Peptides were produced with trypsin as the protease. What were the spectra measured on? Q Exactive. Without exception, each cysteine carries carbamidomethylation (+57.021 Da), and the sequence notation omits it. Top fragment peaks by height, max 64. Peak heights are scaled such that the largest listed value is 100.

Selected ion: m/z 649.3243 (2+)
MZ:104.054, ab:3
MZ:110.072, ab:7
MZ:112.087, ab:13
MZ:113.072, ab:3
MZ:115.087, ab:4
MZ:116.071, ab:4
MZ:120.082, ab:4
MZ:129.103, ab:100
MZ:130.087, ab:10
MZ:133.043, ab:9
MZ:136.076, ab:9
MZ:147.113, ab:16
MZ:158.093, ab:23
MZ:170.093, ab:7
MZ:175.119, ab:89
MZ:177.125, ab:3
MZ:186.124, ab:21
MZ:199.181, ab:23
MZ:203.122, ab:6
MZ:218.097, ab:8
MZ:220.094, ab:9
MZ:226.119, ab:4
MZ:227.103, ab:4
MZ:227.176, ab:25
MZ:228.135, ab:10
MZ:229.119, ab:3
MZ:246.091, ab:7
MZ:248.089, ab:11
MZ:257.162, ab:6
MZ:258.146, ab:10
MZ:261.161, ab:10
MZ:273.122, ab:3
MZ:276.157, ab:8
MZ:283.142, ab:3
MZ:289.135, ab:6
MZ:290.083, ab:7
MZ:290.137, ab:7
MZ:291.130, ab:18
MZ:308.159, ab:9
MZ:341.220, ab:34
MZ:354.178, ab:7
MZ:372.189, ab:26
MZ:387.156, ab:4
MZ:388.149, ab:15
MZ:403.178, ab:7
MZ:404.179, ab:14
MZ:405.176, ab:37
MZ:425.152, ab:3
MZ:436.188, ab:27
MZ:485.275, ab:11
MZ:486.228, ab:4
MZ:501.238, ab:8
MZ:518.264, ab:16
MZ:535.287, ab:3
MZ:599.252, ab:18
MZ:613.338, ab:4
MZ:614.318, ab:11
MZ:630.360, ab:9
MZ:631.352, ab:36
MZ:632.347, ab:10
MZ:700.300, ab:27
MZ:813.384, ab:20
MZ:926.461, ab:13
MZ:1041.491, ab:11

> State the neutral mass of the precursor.
1296.634 Da; that is (m/z − 1.00728) times 2.

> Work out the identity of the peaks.
147.113 y1 +K, 276.157 y2 +E, 436.188 y3 +C, 599.252 y4 +Y, 700.300 y5 +T, 813.384 y6 +I, 926.461 y7 +L, 1041.491 y8 +D, 257.162 b3 +AGK, 372.189 b4 +D, 485.275 b5 +L, 129.103 y1-H2O, 130.087 y1-NH3, 258.146 y2-H2O, 354.178 b4-H2O, 425.152 TYC internal, 133.043 immonium C(cam), 136.076 immonium Y

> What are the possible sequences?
{"AGKDLITYCEK": "secure"}

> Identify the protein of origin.
Phosphoserine phosphatase (NCU06554, Q1K8F2), residues 212 to 222.

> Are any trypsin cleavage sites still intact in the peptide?
The chain stayed uncut after K3, which makes 1.

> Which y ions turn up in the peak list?
y1, y2, y3, y4, y5, y6, y7 and y8.